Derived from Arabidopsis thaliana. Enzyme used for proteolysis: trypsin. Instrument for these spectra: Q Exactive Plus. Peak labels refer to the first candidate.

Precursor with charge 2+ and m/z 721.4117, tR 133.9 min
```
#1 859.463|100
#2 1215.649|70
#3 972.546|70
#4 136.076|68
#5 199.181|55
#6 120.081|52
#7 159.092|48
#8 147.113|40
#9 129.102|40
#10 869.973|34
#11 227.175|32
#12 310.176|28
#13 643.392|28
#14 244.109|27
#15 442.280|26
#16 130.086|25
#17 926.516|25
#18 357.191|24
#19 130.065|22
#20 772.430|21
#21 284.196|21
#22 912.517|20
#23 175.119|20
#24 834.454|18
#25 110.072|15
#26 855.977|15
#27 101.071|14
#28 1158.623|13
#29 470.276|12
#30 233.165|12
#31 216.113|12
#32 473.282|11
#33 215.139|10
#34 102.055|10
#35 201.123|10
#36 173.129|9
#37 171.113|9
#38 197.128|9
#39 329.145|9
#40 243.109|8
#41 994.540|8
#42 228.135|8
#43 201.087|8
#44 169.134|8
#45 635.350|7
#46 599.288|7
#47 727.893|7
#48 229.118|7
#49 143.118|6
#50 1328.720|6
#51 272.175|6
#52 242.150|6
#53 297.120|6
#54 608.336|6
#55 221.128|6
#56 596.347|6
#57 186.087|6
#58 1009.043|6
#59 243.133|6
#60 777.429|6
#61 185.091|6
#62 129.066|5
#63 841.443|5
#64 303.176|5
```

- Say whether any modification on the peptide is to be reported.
  No reportable modification.

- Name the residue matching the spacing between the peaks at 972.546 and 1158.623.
  The step is 186.077; tryptophan (W) has residue mass 186.079 and matches it.

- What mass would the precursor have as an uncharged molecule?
  That works out to 1440.809 Da: (m/z − 1.00728) × 2.

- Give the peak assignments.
  immonium Q: 101.071
immonium E: 102.055
internal-LG-CO: 143.118
immonium W: 159.092
internal-LG: 171.113
internal-LS-CO: 173.129
y1: 175.119
a2: 199.181
internal-LS: 201.123
internal-GW-CO: 216.113
b2: 227.175
internal-GLG: 228.135
internal-LQ: 242.150
internal-GW: 244.109
b3: 284.196
y2: 303.176
internal-LGW: 357.191
a4: 442.280
b4: 470.276
y4: 473.282
y6: 643.392
y7: 772.430
y8: 859.463
y9: 972.546
y10: 1158.623
y11: 1215.649
y12: 1328.720

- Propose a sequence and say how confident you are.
  ILGWLSEGLGLQR
Certainty: 0.99

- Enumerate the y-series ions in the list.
  y1, y2, y4, y6, y7, y8, y9, y10, y11 and y12.

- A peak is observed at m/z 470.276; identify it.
  The ion b4 accounts for m/z 470.276: the first 4 residues (ILGW), charge 1+.

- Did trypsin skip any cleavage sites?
  Count: 0.

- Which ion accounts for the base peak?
  m/z 859.463, ion y8, the last 8 residues (SEGLGLQR), charge 1+.